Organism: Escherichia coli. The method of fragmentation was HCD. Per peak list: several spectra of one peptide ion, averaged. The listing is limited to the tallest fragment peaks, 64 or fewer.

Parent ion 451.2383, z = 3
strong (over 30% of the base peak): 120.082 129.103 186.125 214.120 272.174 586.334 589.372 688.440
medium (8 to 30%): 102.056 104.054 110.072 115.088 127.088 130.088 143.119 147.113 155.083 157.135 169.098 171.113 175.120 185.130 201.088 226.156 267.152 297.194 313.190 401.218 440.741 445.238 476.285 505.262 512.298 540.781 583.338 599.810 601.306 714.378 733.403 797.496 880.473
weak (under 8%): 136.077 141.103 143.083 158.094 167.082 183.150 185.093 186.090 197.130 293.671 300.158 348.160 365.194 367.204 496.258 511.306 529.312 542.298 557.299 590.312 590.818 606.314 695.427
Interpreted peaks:
y(1) 175.120
y(2) 272.174
y(3) 401.218
y(4) 529.312
y(5) 586.334
y(5)^2 293.671
y(6) 733.403
y(6)^2 367.204
y(7) 880.473
y(7)^2 440.741
y(8)^2 505.262
y(10)^2 590.312
y(1)-NH3 158.094
y(4)-H2O 511.306
y(8)-H2O^2 496.258
b(5)-H2O 601.306
prec-H2O^3 445.238
int. VAE 300.158
int. AEF 348.160
immonium E 102.056
immonium F 120.082
y(10)^2 isotope 590.818
First choice: K[Carboxy]VAEFFGKEPR (0.99)
Modified residues: carboxylation on K1
Molecular formula: C62H94N16O18
Explained intensity: 35%
Bond coverage: 9 of 10
Protein match: Chaperone protein DnaK (dnaK, P0A6Y8)
Organism: Escherichia coli
Residues the ladder does not order: V2-A3